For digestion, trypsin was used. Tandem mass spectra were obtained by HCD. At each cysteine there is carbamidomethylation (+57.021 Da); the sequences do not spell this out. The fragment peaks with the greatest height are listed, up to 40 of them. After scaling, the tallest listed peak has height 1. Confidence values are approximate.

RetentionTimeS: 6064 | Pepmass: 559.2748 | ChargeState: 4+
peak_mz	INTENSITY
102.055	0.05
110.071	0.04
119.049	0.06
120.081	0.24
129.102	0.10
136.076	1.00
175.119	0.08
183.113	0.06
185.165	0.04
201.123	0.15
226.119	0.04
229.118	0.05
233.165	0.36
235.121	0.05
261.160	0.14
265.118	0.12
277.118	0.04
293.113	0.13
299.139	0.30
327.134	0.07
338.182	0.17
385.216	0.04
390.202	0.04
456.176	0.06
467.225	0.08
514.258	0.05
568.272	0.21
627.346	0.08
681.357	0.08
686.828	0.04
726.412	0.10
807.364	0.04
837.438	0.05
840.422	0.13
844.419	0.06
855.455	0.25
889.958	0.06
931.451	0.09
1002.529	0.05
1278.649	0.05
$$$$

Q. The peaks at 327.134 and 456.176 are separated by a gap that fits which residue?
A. Here the gap is 129.042, a match for glutamate (E) with its residue mass of 129.043.

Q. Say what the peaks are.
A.
- y1 +R, 175.119
- y2 +Y, 338.182
- y3 +E, 467.225
- y4 +T, 568.272
- y5 +L, 681.357
- y6 +Y, 844.419
- y7 +S, 931.451
- y10 +PHL, 1278.649
- y14(2+), 840.422
- y15(2+) +V, 889.958
- b2 +YY, 327.134
- b3 +E, 456.176
- y8-NH3(2+), 514.258
- b12-H2O(2+), 686.828
- a2, 299.139
- int LS-H2O, 183.113
- int LS, 201.123
- int EV, 229.118
- int PH, 235.121
- int YE-CO, 265.118
- int YE, 293.113
- imm. E, 102.055
- imm. H, 110.071
- imm. Y, 136.076

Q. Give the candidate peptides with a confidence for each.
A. YYEVSADKPHLSYLTEYR (almost certain)

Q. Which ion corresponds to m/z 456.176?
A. m/z 456.176 is assigned as b3, that is, the first 3 residues (YYE), charge 1+.

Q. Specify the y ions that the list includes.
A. y1, y2, y3, y4, y5, y6, y7, y10, y14 and y15.

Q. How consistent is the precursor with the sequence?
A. Error in ppm: +0.4 (calculated m/z 559.2746).

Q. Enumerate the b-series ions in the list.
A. b2 and b3.